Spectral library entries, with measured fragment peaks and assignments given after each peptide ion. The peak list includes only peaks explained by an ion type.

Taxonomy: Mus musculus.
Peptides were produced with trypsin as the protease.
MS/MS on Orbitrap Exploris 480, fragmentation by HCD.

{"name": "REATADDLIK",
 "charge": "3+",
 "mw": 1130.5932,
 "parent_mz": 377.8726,
 "moz": [129.102,130.087,147.112,187.072,260.199,286.152,329.194,344.145,357.189,373.281,440.225,458.236,488.309,603.334,674.374],
 "RelativeIntensity": [100,44,77,16,31,43,36,38,81,25,84,66,26,77,34],
 "ion": ["y1-H2O","y1-NH3","y1","internal AD","y2","b2","a3","internal DDL","b3","y3","b4-H2O","b4","y4","y5","y6"]}
Est. probability: 99%

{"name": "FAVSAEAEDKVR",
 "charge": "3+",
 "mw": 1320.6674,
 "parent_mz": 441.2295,
 "moz": [175.119,191.118,219.113,502.755,717.391,846.441,917.469],
 "RelativeIntensity": [98,72,82,100,91,92,62],
 "ion": ["y1","a2","b2","y9++","y6","y7","y8"]}
Est. probability: 99%